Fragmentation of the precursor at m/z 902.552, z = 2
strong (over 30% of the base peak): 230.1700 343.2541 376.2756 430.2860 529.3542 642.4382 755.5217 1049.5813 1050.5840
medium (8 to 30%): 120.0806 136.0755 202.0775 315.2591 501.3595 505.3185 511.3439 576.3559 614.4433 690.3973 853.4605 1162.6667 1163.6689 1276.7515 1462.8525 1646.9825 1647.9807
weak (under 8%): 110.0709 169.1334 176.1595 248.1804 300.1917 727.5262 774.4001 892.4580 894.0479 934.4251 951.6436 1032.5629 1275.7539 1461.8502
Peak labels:
y1 +K(tmt)	376.28
y2 +E	505.32
y3 +A	576.36
y4 +N	690.40
y5 +Y	853.46
y7 +PV	1049.58
y8 +I	1162.67
y9 +I	1275.75
y11 +SV	1461.85
b1 +(tmt)-I	343.25
b2 +S	430.29
b3 +V	529.35
b4 +I	642.44
b5 +I	755.52
b7 +PV	951.64
y7-NH3	1032.56
b3-H2O	511.34
a1	315.26
a3	501.36
a4	614.44
a5	727.53
int. SVI	300.19
Imm-Y	136.08
intact tag	230.17
y7 iso1	1050.58
Ranked matches:
1. (tmt)-ISVIIPVYNAEK(tmt) (prob. 0.99)
Modified residues: a TMT 6/10/11-plex tag on the N-terminus and a TMT 6/10/11-plex tag on K12 | Chemical formula: C79[13C]8H144N16[15N]2O22 | Explained intensity: 84% | Cleavages seen: 10 of 11 | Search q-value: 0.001 | Order taken from the database: P6-V7

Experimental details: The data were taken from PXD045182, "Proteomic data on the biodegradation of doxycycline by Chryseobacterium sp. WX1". Organism: Chryseobacterium sp. P567. Conditions of this sample: strain: WX1; material: cells; time: 24 h; medium: doxycycline degradation medium. Digestion of the proteins employed trypsin. The mass spectrometer used was Orbitrap Exploris 480, with HCD as the fragmentation method.